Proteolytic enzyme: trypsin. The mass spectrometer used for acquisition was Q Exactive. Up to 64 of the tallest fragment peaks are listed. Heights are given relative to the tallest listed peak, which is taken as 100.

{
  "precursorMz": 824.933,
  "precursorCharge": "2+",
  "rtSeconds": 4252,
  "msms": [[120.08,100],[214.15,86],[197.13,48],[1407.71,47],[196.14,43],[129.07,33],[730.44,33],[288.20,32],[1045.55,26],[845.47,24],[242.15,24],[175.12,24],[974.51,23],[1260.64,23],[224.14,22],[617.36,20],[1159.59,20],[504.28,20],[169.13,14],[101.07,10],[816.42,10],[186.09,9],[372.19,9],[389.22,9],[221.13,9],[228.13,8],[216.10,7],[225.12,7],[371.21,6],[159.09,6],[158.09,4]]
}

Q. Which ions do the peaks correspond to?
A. y1+ = 175.12; y2+ = 288.20; y4+ = 504.28; y5+ = 617.36; y6+ = 730.44; y7+ = 845.47; y8+ = 974.51; y9+ = 1045.55; y10+ = 1159.59; y11+ = 1260.64; y12+ = 1407.71; b2+ = 242.15; b3+ = 389.22; y1-NH3+ = 158.09; b2-H2O+ = 224.14; b2-NH3+ = 225.12; b3-H2O+ = 371.21; b3-NH3+ = 372.19; a1+ = 101.07; a2+ = 214.15; precursor-NH3++ = 816.42; internal NA = 186.09; internal TN = 216.10; imm F = 120.08

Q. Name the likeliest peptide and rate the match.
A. QIFTNAEDLLSELR 0.99

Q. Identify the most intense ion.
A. Assignment for m/z 120.08: imm F, i.e. the immonium ion of phenylalanine.

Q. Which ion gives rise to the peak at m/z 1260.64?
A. m/z 1260.64 is identified as y11+, representing the last 11 residues (TNAEDLLSELR), charge 1+.